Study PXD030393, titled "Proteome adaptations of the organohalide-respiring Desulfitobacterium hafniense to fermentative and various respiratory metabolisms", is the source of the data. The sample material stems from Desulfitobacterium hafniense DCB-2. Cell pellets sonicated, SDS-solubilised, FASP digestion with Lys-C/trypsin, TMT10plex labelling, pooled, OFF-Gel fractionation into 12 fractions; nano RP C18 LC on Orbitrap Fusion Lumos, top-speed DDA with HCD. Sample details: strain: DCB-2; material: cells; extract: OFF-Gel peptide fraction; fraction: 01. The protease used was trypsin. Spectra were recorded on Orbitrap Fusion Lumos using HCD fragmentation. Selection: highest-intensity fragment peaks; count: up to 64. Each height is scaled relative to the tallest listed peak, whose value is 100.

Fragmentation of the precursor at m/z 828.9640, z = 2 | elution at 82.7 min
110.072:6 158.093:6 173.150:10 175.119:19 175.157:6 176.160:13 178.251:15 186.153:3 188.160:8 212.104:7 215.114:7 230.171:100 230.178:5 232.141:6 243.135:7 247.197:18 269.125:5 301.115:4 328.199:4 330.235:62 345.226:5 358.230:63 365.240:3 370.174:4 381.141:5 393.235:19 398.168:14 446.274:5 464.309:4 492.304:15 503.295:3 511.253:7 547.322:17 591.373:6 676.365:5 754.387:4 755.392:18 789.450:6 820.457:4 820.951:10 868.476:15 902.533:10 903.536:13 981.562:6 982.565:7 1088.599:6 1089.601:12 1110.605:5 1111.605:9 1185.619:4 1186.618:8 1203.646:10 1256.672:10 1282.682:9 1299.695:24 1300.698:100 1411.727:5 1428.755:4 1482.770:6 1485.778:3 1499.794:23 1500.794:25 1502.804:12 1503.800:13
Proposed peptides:
  [TMT6plex]-QPNGELLETTIGR	secure, 99%
Modified residues: a TMT 6/10/11-plex tag on the N-terminus
Theoretical neutral mass: 1655.9045 Da
Matched intensity: 49%
Backbone bonds with an ion: 10 of 12
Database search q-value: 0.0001
Neutral mass: 1655.913 Da
Stretches of unproven order: P2-N3, G4-E5
Peak assignments: whole tag = 230.171 | b1 = 358.230 | a1 = 330.235 | y12 = 1299.695 | y1 = 175.119 | b5 = 755.392 | y5 = 547.322 | b6 = 868.476 | int. PNGE = 398.168 | y8 = 902.533 | y2-NH3 = 215.114 | int. PNGEL = 511.253 | y10 = 1088.599 | y1-NH3 = 158.093 | y7 = 789.450 | y2 = 232.141 | b7 = 981.562 | y3 = 345.226 | int. PNG = 269.125 | y4 = 446.274 | y6 = 676.365 | b8 = 1110.605 | precursor-NH3 2+ = 820.457 | y3-NH3 = 328.199 | int. NGE = 301.115 | y11-NH3 = 1185.619